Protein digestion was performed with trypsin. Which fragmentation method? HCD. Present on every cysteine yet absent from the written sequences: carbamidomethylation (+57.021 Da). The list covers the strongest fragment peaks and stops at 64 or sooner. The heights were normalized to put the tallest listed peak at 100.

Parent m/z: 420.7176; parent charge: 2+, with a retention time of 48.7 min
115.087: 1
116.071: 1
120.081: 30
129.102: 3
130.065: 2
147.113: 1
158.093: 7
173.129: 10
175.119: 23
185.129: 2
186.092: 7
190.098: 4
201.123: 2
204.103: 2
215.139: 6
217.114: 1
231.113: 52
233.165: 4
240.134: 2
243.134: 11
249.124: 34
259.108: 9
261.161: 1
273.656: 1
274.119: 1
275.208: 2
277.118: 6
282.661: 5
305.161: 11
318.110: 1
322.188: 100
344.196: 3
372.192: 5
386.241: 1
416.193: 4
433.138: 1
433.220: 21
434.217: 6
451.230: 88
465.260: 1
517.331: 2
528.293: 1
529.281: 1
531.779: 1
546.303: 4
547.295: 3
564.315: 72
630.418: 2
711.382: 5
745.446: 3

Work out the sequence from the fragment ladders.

Neutral precursor mass: 839.421 Da, from m/z 420.7176 at charge 2+.

Reading the y ions from the C-terminus, with water plus a proton (19.018) as the start:
y1 175.119: +156.101 = R
y2 322.188: +147.069 = F
y3 451.230: +129.042 = E
y4 564.315: +113.085 = L/I
y5 711.382: +147.067 = F
MH+ minus the last y ion: 129.05 = E

Result: EFLEFR, 839.418 Da (calculated). Telling L from I takes more than these masses.

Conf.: near certain
Fragment ions: {"Imm-F": 120.081, "y1-NH3": 158.093, "y1": 175.119, "int. LE-CO": 215.139, "int. FL-CO": 233.165, "int. LE": 243.134, "a2": 249.124, "b2-H2O": 259.108, "int. FL": 261.161, "y4-H2O 2+": 273.656, "b2": 277.118, "y4 2+": 282.661, "y2-NH3": 305.161, "y2": 322.188, "b3-H2O": 372.192, "y3-H2O": 433.220, "y3": 451.230, "y4-H2O": 546.303, "y4": 564.315, "y5": 711.382}